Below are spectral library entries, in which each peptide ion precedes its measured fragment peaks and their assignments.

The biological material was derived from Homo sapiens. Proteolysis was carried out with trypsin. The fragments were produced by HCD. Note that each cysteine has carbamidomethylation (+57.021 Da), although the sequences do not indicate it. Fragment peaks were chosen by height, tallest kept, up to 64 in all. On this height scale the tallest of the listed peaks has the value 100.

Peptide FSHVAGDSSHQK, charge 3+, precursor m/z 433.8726
101.071 | 6 imm. Q
110.071 | 84 imm. H
120.081 | 100 imm. F
129.066 | 6 int AG
129.102 | 19 y1-H2O
130.086 | 9 y1-NH3
137.116 | 7
138.066 | 5
143.117 | 34 int VA-CO
147.112 | 11 y1
162.091 | 8
171.112 | 17 int VA
195.122 | 14
197.103 | 6 int SH-CO
206.618 | 8 y3^2
207.087 | 5 int SH-H2O
207.112 | 16 a2
208.071 | 7
209.139 | 21 int HV-CO
225.097 | 48 int SH
235.107 | 5 b2
237.134 | 21 int HV
250.134 | 6 y4^2
257.160 | 12 y2-H2O
258.144 | 19 y2-NH3
266.124 | 11 int HQ
269.123 | 11
275.170 | 12 y2
286.150 | 23
293.650 | 18 y5^2
301.186 | 34
310.165 | 5
324.165 | 16 int SHV
328.191 | 5
336.145 | 7
354.155 | 19 b3-H2O
355.839 | 13 y10^3
372.165 | 33 b3
379.673 | 7 y7^2
384.849 | 5 y11^3
395.202 | 6 y3-NH3
405.222 | 8
412.229 | 19 y3
415.191 | 9 y8^2
440.188 | 5 int SSHQ
442.264 | 11
443.238 | 5 a4
471.233 | 10 b4
480.218 | 10
499.260 | 14 y4
503.280 | 25
533.254 | 7 y10^2
555.214 | 6
567.251 | 9
586.292 | 19 y5
627.380 | 10
636.275 | 6
673.385 | 15
683.267 | 5
714.318 | 6 b7
758.340 | 20 y7
811.366 | 5 y8-H2O
829.377 | 28 y8
928.445 | 10 y9
Estimated confidence: 99%

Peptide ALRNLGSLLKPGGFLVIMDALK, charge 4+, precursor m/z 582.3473
110.072 | 16
120.081 | 100 imm. F
129.102 | 77 y1-H2O
130.065 | 13
130.086 | 28 y1-NH3
136.076 | 19
147.113 | 46 y1
155.082 | 14 int PG
157.134 | 19 a2
159.092 | 11
169.134 | 14
175.119 | 11
185.129 | 9 b2
185.165 | 36 int LV-CO
191.118 | 9
201.123 | 9 int SL
209.128 | 10
212.103 | 31 int PGG
213.161 | 14 int LV
217.136 | 13 int IM-CO
229.130 | 10
229.155 | 36
233.165 | 12
234.124 | 17
242.186 | 10 y2-H2O
245.132 | 9 int IM
247.075 | 22 int MD
260.197 | 34 y2
270.685 | 9
300.155 | 13 int DAL
318.111 | 45 int MDA
331.176 | 53
331.235 | 28 y3
340.198 | 11 int KPGG
341.229 | 8 b3
359.171 | 67 int PGGF
360.157 | 24 int IMD
403.201 | 14
431.195 | 24 int IMDA
444.261 | 22
446.262 | 32 y4
455.272 | 9 b4
472.254 | 25 int PGGFL
487.267 | 54
571.329 | 9
577.302 | 68 y5
600.351 | 38
625.376 | 12 b6
690.385 | 91 y6
694.398 | 10 b7-H2O
698.924 | 8
699.422 | 10
712.411 | 19 b7
712.924 | 8 b14^2
755.471 | 13
755.970 | 13
789.455 | 32 y7
797.500 | 21 a8
825.494 | 39 b8
903.466 | 9
910.582 | 44 a9
938.578 | 84 b9
955.606 | 70
1066.673 | 32 b10
Estimated confidence: 99%